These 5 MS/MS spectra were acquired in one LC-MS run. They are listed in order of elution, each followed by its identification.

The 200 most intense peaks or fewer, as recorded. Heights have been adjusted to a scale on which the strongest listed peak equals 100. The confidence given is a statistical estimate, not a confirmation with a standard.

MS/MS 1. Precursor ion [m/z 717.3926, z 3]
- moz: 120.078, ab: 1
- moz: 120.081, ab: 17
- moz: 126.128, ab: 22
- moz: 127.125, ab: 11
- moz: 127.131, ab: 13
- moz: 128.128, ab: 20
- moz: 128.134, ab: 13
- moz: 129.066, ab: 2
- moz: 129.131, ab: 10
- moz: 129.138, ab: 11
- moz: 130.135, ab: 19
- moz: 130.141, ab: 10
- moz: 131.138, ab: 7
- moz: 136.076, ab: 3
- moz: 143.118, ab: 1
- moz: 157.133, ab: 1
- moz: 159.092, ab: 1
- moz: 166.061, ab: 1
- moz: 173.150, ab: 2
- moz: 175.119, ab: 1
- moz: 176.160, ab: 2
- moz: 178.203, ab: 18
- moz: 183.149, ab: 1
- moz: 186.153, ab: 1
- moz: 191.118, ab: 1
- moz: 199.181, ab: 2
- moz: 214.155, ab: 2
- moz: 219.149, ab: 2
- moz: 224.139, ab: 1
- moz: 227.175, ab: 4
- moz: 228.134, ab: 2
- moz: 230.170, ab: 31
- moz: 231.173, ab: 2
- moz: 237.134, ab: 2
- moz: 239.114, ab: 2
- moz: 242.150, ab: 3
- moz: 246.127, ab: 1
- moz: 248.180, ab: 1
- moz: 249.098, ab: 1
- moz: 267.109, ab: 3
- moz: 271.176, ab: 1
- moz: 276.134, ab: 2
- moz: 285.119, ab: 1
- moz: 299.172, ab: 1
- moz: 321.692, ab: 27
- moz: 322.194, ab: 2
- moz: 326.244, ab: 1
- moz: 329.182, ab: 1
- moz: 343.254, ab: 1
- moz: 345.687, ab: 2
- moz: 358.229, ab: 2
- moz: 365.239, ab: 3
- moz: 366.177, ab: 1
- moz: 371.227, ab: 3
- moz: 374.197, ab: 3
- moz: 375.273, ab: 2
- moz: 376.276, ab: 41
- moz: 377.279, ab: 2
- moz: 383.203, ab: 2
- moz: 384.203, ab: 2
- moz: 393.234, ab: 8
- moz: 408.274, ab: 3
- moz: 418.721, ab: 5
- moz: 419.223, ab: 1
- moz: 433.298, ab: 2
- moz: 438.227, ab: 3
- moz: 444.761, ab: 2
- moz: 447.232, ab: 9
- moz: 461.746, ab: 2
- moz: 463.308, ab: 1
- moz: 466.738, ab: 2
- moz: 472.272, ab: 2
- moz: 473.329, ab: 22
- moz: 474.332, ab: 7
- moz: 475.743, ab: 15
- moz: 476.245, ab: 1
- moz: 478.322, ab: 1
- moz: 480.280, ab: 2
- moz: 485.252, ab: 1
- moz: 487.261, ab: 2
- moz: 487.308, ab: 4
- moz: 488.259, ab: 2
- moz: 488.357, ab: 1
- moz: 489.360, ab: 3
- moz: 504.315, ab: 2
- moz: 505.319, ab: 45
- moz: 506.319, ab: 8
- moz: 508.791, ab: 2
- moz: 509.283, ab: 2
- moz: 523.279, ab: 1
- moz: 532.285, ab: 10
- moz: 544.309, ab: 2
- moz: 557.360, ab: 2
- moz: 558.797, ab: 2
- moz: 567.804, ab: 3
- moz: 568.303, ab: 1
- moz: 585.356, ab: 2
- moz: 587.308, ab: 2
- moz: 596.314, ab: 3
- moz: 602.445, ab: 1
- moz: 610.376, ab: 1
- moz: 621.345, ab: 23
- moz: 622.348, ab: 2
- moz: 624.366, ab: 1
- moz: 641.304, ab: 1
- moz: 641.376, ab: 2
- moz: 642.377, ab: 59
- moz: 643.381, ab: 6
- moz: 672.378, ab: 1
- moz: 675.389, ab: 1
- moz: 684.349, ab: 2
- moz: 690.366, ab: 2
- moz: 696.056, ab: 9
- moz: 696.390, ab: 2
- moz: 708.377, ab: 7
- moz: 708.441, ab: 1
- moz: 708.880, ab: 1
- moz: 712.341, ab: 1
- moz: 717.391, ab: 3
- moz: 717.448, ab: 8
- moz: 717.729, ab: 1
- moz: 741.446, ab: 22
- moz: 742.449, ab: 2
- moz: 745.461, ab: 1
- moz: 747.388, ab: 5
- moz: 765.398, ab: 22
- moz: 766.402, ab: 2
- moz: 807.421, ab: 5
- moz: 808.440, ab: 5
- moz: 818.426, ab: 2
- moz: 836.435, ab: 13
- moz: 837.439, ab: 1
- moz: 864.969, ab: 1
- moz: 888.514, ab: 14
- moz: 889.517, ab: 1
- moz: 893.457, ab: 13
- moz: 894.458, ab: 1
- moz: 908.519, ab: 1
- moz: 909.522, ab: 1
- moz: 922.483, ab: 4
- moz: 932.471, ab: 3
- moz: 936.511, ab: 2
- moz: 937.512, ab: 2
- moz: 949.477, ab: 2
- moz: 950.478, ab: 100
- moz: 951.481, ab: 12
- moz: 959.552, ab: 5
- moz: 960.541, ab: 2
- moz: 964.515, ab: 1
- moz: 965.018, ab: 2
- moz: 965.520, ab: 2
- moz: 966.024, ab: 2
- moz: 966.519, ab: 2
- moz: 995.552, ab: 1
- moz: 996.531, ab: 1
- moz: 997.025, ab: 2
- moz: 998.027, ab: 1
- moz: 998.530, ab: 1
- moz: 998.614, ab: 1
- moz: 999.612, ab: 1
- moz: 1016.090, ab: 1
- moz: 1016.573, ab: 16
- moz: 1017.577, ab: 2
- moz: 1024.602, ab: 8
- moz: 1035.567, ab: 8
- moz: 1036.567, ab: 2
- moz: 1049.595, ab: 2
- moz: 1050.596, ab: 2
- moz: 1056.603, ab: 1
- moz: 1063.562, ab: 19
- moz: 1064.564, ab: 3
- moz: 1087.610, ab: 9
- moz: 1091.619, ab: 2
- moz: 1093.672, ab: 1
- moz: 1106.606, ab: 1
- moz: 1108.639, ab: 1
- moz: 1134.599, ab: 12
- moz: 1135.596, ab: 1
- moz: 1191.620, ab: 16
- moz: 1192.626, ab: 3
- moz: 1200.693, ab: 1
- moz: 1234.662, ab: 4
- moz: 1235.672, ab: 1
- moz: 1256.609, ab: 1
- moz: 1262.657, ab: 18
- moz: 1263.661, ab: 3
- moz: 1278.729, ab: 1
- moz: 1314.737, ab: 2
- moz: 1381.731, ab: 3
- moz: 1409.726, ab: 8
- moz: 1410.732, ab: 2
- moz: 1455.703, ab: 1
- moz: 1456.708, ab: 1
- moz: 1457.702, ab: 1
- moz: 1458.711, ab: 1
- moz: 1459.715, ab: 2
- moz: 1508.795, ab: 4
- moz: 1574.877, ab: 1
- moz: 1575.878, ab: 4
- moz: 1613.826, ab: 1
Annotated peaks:
376.28: y1
505.32: y2
642.38: y3
321.69: y3++
741.45: y4
371.23: y4++
888.51: y5
444.76: y5++
959.55: y6
480.28: y6++
1016.57: y7
508.79: y7++
1087.61: y8
544.31: y8++
1200.69: y9
1314.74: y11
393.23: b1
621.35: b3
708.38: b4
765.40: b5
836.44: b6
893.46: b7
950.48: b8
1063.56: b9
1134.60: b10
1191.62: b11
1262.66: b12
1409.73: b13
1508.80: b14
487.31: y2-H2O
624.37: y3-H2O
690.37: b4-H2O
747.39: b5-H2O
818.43: b6-H2O
932.47: b8-H2O
365.24: a1
478.32: a2
808.44: a6
922.48: a8
1035.57: a9
1106.61: a10
1234.66: a12
1381.73: a13
717.39: precursor+++
129.07: internal GA
228.13: internal GGL
237.13: internal VH
239.11: internal HE-CO
242.15: internal GLA
249.10: internal HE-H2O
267.11: internal HE
276.13: internal GAF
299.17: internal AGGL
366.18: internal VHE
384.20: internal FVH
120.08: imm F
136.08: imm Y
230.17: cleaved tag
126.13: tag reporter
127.13: tag reporter
127.13: tag reporter
128.13: tag reporter
128.13: tag reporter
129.13: tag reporter
129.14: tag reporter
130.14: tag reporter
130.14: tag reporter
131.14: tag reporter
231.17: cleaved tag 13C
322.19: y3++ 13C
377.28: y1 13C
506.32: y2 13C
622.35: b3 13C
643.38: y3 13C
717.73: precursor+++ 13C
742.45: y4 13C
766.40: b5 13C
837.44: b6 13C
889.52: y5 13C
894.46: b7 13C
951.48: b8 13C
1017.58: y7 13C
1036.57: a9 13C
1064.56: b9 13C
1135.60: b10 13C
1192.63: b11 13C
1235.67: a12 13C
1263.66: b12 13C
1410.73: b13 13C
Proposed peptide: [TMT6plex]-YLN[Deamidated]SGAGGLAGAFVHEK[TMT6plex] (prob. 98%)
Mass error: -0.6 ppm; Intensity explained: 75%; Bond coverage: 15 of 16; Protein: Kynureninase (Kynu, Q9CXF0); Protein positions: 277-293; Protein's organism: Mus musculus

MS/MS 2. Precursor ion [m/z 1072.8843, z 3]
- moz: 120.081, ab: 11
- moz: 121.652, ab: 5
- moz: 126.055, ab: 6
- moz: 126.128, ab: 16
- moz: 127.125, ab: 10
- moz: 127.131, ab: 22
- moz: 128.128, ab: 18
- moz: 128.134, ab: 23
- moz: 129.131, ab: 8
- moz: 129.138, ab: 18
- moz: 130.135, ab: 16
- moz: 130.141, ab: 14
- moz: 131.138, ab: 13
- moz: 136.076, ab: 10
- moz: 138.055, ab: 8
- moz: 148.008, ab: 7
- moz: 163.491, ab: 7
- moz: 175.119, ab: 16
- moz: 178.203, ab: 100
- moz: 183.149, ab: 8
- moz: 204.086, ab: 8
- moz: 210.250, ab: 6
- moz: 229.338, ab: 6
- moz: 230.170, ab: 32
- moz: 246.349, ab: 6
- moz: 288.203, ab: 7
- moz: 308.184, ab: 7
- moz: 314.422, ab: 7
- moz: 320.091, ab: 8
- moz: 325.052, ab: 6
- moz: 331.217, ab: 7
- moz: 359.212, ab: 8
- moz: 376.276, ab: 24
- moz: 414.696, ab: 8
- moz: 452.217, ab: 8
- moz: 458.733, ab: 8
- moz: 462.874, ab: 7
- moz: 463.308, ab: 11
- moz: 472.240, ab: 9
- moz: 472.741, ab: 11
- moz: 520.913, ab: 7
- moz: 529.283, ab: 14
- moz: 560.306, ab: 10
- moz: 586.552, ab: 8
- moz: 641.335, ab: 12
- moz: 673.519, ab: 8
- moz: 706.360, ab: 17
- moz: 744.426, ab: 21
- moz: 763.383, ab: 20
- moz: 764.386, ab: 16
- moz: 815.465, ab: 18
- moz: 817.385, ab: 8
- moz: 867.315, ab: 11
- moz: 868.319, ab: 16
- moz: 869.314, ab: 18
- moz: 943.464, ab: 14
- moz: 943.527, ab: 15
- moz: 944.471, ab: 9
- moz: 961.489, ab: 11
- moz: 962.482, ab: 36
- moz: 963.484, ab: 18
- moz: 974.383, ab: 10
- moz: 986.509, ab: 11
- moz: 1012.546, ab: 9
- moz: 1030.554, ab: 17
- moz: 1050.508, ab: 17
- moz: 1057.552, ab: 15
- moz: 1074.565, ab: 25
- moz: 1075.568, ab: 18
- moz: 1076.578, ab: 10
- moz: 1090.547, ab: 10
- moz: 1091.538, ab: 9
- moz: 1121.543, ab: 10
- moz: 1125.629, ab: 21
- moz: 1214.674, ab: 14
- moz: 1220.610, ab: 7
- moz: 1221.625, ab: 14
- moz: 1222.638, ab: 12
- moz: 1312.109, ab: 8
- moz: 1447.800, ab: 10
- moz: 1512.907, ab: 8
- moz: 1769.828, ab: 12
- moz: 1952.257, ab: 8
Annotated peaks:
175.12: y1
288.20: y2
641.34: y5
962.48: y8
1090.55: y9
359.21: b1
706.36: b4
763.38: b5
961.49: b7
1074.57: b8
1221.63: b9
1447.80: b11
472.74: y8-H2O++
943.46: b7-H2O
331.22: a1
120.08: imm F
136.08: imm Y
230.17: cleaved tag
126.13: tag reporter
127.13: tag reporter
127.13: tag reporter
128.13: tag reporter
128.13: tag reporter
129.13: tag reporter
129.14: tag reporter
130.14: tag reporter
130.14: tag reporter
131.14: tag reporter
764.39: b5 13C
944.47: b7-H2O 13C
963.48: y8 13C
1075.57: b8 13C
1076.58: b8 13C2
1222.64: b9 13C
Proposed peptide: [TMT6plex]-EPYSGPTLFLLGGNSTYVQPSHHSEIR with an M+1 precursor (prob. 90%)
Intensity explained: 46%; Bond coverage: 12 of 26; Protein: sn-1-specific diacylglycerol lipase ABHD11 (Abhd11, Q8K4F5); Protein positions: 246-272; Protein's organism: Mus musculus

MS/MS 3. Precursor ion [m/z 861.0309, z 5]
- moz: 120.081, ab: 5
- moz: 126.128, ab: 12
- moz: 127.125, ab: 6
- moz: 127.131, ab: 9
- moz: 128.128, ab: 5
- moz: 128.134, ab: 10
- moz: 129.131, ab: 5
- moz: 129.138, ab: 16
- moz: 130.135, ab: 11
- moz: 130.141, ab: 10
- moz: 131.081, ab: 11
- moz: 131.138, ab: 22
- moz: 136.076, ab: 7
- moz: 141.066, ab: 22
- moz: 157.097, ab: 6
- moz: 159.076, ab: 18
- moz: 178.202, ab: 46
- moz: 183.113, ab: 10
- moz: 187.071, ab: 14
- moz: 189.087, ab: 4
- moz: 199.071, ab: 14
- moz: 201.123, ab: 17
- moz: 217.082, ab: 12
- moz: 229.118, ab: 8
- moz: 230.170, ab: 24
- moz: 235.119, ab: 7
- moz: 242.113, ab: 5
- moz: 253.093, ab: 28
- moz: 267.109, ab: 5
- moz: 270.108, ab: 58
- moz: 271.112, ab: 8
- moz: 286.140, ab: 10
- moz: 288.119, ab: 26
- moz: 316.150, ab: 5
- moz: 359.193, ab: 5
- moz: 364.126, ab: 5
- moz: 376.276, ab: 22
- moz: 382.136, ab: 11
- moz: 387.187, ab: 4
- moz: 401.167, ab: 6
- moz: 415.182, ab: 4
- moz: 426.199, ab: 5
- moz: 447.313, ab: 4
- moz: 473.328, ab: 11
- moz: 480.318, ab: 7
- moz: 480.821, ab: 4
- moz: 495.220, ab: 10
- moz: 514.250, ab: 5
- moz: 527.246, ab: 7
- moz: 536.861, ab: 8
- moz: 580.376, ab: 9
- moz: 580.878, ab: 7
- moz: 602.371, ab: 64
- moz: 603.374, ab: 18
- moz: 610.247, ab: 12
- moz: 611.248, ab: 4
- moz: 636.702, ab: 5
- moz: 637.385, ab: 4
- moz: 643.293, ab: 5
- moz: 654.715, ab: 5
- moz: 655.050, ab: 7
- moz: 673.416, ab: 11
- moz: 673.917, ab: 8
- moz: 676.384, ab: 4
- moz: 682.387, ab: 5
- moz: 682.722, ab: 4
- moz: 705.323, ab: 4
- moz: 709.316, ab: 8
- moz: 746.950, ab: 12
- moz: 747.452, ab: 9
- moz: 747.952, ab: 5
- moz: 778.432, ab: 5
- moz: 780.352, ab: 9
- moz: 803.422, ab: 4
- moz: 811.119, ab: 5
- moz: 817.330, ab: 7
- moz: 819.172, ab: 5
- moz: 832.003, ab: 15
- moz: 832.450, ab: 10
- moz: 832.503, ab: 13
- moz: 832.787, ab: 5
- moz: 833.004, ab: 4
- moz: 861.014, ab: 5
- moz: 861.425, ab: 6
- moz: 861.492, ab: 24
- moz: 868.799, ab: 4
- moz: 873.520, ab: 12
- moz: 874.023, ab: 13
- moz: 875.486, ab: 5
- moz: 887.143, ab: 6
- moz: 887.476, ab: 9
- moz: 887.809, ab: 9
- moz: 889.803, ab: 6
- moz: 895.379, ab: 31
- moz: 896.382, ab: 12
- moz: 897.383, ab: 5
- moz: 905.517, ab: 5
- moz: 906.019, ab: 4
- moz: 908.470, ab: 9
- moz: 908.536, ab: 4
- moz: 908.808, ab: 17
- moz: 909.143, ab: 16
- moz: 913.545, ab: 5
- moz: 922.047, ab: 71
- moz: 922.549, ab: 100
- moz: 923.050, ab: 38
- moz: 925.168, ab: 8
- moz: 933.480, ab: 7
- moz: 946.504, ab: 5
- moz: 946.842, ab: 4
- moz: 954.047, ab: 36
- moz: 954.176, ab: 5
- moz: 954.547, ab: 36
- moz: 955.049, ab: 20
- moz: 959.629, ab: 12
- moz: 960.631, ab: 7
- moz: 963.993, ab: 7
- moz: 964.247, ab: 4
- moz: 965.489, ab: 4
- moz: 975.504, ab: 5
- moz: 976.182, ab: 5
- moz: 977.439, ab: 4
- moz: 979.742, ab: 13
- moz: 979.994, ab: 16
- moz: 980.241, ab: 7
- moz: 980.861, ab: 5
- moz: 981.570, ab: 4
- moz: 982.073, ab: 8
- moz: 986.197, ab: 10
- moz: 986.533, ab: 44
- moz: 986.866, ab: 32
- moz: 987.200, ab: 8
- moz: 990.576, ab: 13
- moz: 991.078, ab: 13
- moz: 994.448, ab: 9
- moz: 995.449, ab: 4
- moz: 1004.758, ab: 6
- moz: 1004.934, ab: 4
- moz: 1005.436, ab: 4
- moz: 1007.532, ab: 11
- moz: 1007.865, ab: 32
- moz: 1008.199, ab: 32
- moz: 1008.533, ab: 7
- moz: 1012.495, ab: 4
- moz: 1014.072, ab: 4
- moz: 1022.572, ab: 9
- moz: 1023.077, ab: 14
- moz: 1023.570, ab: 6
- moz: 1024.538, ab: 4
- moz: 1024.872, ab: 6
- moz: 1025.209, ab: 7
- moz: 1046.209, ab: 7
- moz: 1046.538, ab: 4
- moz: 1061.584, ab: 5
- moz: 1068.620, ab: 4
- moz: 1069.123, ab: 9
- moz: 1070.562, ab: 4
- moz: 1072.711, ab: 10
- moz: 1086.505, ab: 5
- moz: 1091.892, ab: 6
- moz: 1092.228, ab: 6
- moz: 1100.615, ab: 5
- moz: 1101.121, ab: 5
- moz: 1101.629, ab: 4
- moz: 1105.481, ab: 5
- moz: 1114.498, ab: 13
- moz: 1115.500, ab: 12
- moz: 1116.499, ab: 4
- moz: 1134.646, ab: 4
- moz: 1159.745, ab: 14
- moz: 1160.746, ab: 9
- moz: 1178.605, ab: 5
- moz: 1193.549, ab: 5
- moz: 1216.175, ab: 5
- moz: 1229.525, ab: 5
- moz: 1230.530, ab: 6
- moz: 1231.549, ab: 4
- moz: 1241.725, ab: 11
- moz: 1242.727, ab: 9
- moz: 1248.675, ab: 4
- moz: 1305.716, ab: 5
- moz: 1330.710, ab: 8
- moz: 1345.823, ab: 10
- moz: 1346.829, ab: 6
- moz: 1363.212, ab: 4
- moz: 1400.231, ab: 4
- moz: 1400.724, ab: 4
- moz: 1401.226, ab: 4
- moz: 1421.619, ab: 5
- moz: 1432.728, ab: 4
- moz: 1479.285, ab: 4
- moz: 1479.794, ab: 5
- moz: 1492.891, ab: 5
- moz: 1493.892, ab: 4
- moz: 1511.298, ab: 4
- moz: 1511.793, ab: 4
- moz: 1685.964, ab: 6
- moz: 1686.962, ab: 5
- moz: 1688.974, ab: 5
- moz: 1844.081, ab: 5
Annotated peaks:
376.28: y1
602.37: y3
959.63: y4
480.32: y4++
1072.71: y5
536.86: y5++
1159.75: y6
580.38: y6++
1345.82: y7
673.42: y7++
1492.89: y8
746.95: y8++
832.00: y10++
905.52: y11++
954.05: y12++
1022.57: y13++
1100.62: y15++
908.47: y20+++
1007.53: y23+++
159.08: b2
288.12: b3
387.19: b4
873.52: y11-CH4SO++
922.05: y12-CH4SO++
990.58: y13-CH4SO++
1014.07: y13-NH3++
1068.62: y15-CH4SO++
141.07: b2-H2O
270.11: b3-H2O
426.20: b5-H2O
359.19: a4
286.14: internal EVG
316.15: internal SEV
364.13: internal EHD-H2O
382.14: internal EHD
401.17: internal GEVD
415.18: internal EVGE
495.22: internal DLEH
527.25: internal PSLGGD
120.08: imm F
136.08: imm Y
230.17: cleaved tag
126.13: tag reporter
127.13: tag reporter
127.13: tag reporter
128.13: tag reporter
128.13: tag reporter
129.13: tag reporter
129.14: tag reporter
130.14: tag reporter
130.14: tag reporter
131.14: tag reporter
271.11: b3-H2O 13C
480.82: y4++ 13C
580.88: y6++ 13C
603.37: y3 13C
673.92: y7++ 13C
747.45: y8++ 13C
747.95: y8++ 13C2
832.50: y10++ 13C
833.00: y10++ 13C2
874.02: y11-CH4SO++ 13C
906.02: y11++ 13C
908.81: y20+++ 13C
909.14: y20+++ 13C2
922.55: y12-CH4SO++ 13C
923.05: y12-CH4SO++ 13C2
954.55: y12++ 13C
955.05: y12++ 13C2
960.63: y4 13C
991.08: y13-CH4SO++ 13C
1007.87: y23+++ 13C
1008.20: y23+++ 13C2
1008.53: y23+++ 13C3
1023.08: y13++ 13C
1023.57: y13++ 13C2
1069.12: y15-CH4SO++ 13C
1101.12: y15++ 13C
1101.63: y15++ 13C2
1160.75: y6 13C
1346.83: y7 13C
1493.89: y8 13C
Proposed peptide: ASEVGEVDLEHDPSLGGDYMGVHPM[Oxidation]GLFWSLK[TMT6plex]PEK[TMT6plex] (prob. 90%)
Mass error: -1.0 ppm; Intensity explained: 56%; Bond coverage: 17 of 34; Protein: Bile acid-CoA:amino acid N-acyltransferase (Baat, Q91X34); Protein positions: 52-86; Protein's organism: Mus musculus

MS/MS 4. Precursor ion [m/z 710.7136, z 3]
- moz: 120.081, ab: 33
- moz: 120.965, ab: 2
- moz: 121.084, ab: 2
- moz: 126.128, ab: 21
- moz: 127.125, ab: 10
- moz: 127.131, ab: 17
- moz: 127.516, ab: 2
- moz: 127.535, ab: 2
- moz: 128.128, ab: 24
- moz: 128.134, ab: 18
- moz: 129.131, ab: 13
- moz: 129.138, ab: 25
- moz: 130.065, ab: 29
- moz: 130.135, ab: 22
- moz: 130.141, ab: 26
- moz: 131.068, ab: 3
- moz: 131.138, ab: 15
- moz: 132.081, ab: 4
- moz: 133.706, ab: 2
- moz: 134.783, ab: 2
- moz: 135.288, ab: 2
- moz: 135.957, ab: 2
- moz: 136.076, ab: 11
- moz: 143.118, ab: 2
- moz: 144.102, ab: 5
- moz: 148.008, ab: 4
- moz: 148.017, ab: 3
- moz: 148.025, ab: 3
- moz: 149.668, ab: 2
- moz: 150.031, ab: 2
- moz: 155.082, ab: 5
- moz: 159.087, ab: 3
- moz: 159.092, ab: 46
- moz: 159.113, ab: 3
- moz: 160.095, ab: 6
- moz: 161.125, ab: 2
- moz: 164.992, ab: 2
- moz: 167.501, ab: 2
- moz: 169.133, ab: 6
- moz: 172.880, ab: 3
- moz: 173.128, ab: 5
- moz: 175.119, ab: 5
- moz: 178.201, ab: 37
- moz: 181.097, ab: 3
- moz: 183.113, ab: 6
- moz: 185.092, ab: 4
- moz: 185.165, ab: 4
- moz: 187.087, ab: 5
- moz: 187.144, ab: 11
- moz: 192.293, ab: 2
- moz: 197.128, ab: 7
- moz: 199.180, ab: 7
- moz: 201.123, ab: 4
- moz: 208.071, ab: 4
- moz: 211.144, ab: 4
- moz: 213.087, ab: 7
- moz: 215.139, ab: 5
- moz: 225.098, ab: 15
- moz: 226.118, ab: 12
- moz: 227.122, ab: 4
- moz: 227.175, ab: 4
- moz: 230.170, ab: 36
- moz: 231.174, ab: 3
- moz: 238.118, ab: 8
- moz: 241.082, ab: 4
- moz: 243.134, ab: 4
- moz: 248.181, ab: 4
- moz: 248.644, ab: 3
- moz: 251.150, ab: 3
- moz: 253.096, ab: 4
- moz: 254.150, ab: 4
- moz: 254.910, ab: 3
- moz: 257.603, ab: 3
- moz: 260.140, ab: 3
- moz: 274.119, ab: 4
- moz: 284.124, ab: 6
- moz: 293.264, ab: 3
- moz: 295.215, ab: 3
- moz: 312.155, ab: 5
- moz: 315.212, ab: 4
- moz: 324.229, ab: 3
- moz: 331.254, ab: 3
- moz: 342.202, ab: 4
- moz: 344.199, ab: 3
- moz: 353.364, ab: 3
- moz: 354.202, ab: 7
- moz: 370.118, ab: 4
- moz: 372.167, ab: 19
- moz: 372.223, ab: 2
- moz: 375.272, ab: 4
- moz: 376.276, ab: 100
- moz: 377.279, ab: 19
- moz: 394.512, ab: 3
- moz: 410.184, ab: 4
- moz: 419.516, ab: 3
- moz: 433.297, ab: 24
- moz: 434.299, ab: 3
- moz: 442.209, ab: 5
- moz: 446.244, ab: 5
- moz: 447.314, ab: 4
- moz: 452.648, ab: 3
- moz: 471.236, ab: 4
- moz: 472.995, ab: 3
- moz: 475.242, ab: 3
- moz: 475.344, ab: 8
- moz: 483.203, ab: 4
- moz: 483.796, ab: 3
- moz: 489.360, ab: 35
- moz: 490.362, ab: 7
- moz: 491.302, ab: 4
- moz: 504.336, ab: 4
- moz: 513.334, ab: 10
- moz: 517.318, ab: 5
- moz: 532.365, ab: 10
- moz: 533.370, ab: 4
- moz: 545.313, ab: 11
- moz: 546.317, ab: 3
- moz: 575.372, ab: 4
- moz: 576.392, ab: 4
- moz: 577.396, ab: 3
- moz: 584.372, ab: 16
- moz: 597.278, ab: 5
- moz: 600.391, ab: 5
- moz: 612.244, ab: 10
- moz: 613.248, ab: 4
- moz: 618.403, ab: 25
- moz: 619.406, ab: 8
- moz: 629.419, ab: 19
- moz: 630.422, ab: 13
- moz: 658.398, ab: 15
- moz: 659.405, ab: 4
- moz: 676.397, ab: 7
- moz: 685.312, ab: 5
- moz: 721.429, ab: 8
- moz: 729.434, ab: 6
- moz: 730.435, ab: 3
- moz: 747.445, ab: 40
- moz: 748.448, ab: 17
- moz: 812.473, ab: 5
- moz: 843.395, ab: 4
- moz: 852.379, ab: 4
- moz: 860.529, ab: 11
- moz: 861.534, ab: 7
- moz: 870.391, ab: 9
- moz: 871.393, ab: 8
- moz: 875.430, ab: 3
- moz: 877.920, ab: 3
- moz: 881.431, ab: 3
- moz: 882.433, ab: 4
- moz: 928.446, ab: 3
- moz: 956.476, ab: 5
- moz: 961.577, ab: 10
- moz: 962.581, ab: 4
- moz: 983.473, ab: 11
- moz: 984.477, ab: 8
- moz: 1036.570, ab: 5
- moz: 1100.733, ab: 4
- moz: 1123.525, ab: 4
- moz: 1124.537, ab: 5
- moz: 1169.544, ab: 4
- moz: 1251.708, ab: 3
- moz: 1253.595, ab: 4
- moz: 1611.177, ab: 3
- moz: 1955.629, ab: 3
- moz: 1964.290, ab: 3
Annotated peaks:
376.28: y1
489.36: y2
618.40: y3
747.45: y4
860.53: y5
961.58: y6
225.10: b2
372.17: b3
597.28: b5
870.39: b7
983.47: b8
1169.54: b9
600.39: y3-H2O
729.43: y4-H2O
852.38: b7-H2O
187.14: internal TI-CO
197.13: internal TI-H2O
215.14: internal TI
226.12: internal PQ
243.13: internal IE
274.12: internal SW
120.08: imm F
159.09: imm W
230.17: cleaved tag
126.13: tag reporter
127.13: tag reporter
127.13: tag reporter
128.13: tag reporter
128.13: tag reporter
129.13: tag reporter
129.14: tag reporter
130.14: tag reporter
130.14: tag reporter
131.14: tag reporter
121.08: imm F 13C
160.10: imm W 13C
227.12: internal PQ 13C
231.17: cleaved tag 13C
377.28: y1 13C
490.36: y2 13C
619.41: y3 13C
730.44: y4-H2O 13C
748.45: y4 13C
861.53: y5 13C
871.39: b7 13C
962.58: y6 13C
984.48: b8 13C
Proposed peptide: SHFPQSWLWTIEELK[TMT6plex] (prob. 99%)
Mass error: +1.9 ppm; Intensity explained: 55%; Bond coverage: 11 of 14; Protein: Complement C3 (C3, P01027); Protein positions: 765-779; Protein's organism: Mus musculus

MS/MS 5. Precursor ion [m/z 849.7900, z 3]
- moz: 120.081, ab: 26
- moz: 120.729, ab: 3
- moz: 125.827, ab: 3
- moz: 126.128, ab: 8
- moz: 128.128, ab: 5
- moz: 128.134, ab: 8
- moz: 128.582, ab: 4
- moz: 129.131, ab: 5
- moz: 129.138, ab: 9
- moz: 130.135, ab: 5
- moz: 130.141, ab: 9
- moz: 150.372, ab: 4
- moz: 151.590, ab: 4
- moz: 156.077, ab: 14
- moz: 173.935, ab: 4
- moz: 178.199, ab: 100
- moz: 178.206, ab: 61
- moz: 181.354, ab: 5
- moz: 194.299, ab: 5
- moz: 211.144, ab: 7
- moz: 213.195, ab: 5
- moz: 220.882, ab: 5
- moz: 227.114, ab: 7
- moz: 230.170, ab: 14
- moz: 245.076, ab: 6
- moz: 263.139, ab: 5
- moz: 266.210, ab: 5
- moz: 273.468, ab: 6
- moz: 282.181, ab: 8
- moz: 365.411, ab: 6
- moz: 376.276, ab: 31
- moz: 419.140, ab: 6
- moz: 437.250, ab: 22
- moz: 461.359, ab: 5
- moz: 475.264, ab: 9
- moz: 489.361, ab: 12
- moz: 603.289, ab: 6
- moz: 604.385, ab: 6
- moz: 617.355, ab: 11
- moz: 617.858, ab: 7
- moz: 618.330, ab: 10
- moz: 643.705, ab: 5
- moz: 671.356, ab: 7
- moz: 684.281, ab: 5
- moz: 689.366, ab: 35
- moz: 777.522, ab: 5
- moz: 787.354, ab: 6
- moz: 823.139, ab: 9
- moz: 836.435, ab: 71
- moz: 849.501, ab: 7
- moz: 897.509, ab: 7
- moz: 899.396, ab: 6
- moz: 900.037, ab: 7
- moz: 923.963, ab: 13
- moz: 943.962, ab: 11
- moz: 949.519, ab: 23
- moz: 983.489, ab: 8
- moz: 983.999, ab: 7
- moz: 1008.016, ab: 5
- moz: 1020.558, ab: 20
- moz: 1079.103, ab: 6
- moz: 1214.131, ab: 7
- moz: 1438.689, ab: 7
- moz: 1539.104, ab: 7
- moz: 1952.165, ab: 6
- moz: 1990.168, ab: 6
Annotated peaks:
156.08: y1
227.11: y2
437.25: y4
618.33: b4
689.37: b5
836.44: b6
949.52: b7
1020.56: b8
1438.69: b12
671.36: b5-H2O
282.18: internal PLA
419.14: internal STDD
120.08: imm F
230.17: cleaved tag
126.13: tag reporter
128.13: tag reporter
128.13: tag reporter
129.13: tag reporter
129.14: tag reporter
130.14: tag reporter
130.14: tag reporter
Proposed peptide: [TMT6plex]-ATESAFIASTDDVLISFLPLAH (prob. 90%)
Mass error: +0.4 ppm; Intensity explained: 41%; Bond coverage: 9 of 21; Protein: Long-chain-fatty-acid--CoA ligase 1 (Acsl1, P41216); Protein positions: 304-325; Protein's organism: Mus musculus; Cleavage: one end was not made by the enzyme

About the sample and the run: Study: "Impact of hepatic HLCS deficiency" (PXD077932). The sample derives from Mus musculus. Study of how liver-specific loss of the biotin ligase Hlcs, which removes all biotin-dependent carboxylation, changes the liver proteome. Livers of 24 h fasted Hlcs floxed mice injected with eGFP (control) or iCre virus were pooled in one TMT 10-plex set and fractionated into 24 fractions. Conditions of this sample: run type: fraction series; material: liver; genotype: Hlcs floxed; time: 24 h fasted; tmt mix: eGFP-injected control and iCre-injected Hlcs liver knockout; fraction: 7. Peptides were generated by digestion with trypsin. Recorded with HCD fragmentation (instrument: Orbitrap Fusion Lumos).